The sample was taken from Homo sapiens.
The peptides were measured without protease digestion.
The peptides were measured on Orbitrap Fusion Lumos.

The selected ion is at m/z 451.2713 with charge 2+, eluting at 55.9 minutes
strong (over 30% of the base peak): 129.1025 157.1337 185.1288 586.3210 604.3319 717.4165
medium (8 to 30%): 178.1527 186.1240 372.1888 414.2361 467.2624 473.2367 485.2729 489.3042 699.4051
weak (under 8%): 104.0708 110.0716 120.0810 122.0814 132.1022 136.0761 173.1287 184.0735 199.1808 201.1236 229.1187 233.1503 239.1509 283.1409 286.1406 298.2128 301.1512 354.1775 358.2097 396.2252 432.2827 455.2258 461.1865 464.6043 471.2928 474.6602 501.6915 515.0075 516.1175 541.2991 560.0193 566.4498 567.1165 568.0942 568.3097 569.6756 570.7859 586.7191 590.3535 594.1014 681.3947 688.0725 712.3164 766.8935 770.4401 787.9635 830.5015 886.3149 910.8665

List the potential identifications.
1) ALLDGKATL | 99%

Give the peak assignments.
132.1022 -> y1+, 157.1337 -> a2+, 185.1288 -> b2+, 186.1240 -> internal GK, 201.1236 -> internal LD-CO, 229.1187 -> internal LD, 233.1503 -> y2+, 286.1406 -> internal LDG, 298.2128 -> b3+, 301.1512 -> internal DGK, 358.2097 -> internal GKAT, 372.1888 -> internal DGKA, 414.2361 -> internal LDGK, 432.2827 -> y4+, 471.2928 -> y5-H2O+, 489.3042 -> y5+, 586.3210 -> y6-H2O+, 604.3319 -> y6+, 699.4051 -> y7-H2O+, 717.4165 -> y7+, 770.4401 -> b8+, 830.5015 -> y8+